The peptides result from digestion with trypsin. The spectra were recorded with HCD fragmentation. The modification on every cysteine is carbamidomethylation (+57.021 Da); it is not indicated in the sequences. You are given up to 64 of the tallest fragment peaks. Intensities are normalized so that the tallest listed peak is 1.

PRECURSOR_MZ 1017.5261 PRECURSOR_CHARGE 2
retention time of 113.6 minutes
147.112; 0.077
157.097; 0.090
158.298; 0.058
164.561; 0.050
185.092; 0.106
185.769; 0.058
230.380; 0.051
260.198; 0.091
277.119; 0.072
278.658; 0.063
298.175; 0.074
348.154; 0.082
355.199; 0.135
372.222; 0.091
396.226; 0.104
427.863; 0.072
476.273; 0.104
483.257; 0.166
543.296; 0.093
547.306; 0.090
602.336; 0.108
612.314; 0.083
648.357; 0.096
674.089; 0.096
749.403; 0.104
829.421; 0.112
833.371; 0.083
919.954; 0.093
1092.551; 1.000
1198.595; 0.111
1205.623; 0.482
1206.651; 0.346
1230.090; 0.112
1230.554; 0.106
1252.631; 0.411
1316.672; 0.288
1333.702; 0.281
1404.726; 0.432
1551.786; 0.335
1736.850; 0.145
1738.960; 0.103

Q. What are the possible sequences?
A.
1. SPLGQFAQLGGTQTTATDLK (almost certain, 99%)

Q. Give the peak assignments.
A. 147.112 [y_1+], 157.097 [a_2+], 185.092 [b_2+], 260.198 [y_2+], 298.175 [b_3+], 355.199 [b_4+], 396.226 [internal PLGQ], 476.273 [y_4+], 483.257 [b_5+], 543.296 [internal PLGQF], 547.306 [y_5+], 612.314 [b_6-H2O+], 648.357 [y_6+], 749.403 [y_7+], 829.421 [b_8+], 1092.551 [y_11+], 1205.623 [y_12+], 1316.672 [y_13-NH3+], 1333.702 [y_13+], 1404.726 [y_14+], 1551.786 [y_15+], 1736.850 [y_17+]

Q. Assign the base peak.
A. m/z 1092.551 represents y_11+, namely the last 11 residues (GGTQTTATDLK), charge 1+.